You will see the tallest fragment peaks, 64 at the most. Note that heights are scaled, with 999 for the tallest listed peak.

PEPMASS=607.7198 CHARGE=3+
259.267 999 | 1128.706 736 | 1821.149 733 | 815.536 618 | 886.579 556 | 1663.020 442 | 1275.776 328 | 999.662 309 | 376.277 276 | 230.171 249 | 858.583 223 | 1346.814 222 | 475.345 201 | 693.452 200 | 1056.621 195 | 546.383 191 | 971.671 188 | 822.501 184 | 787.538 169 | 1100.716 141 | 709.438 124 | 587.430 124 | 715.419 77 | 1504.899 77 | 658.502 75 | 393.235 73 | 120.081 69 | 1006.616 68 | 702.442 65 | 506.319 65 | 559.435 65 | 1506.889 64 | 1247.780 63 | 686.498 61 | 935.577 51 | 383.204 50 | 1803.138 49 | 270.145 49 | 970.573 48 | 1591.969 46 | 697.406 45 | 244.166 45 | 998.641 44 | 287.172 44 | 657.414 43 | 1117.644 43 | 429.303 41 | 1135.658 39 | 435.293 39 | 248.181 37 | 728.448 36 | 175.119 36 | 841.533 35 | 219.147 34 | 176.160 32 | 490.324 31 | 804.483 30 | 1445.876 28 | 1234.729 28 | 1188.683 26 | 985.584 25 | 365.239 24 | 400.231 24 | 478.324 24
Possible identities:
  [TMT6plex]-K[TMT6plex]VEAIEFAVK[TMT6plex] [0.99]
Chemical formula: C77[13C]12H148N15[15N]3O21 | Precursor mass error: -0.2 ppm | Intensity explained: 65% | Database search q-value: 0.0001 | Protein: Putative pyruvate, phosphate dikinase regulatory protein (yqfL, P54470) | Precursor neutral mass: 1820.138 Da
Peaks accounted for: 1128.706 [b6], 1821.149 [precursor], 815.536 [b3], 886.579 [b4], 1275.776 [b7], 999.662 [b5], 376.277 [y1], 230.171 [cleaved tag], 858.583 [a4], 1346.814 [b8], 475.345 [y2], 693.452 [y4], 546.383 [y3], 971.671 [a5], 822.501 [y5], 1100.716 [a6], 587.430 [b1], 658.502 [a2], 120.081 [imm. F], 1006.616 [y7], 559.435 [a1], 1247.780 [a7], 686.498 [b2], 935.577 [y6], 1117.644 [y8-H2O], 1135.658 [y8], 804.483 [y5-H2O], 1445.876 [b9], 1234.729 [y9]

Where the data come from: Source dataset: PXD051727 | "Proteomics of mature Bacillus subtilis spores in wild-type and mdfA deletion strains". The biological source of the sample is Bacillus subtilis PY79. Sample details: strain: PY79; material: mature spores; extract: high pH reversed-phase peptide fraction; fraction: 6. The proteins underwent trypsin digestion. The peptides were measured on Orbitrap Fusion.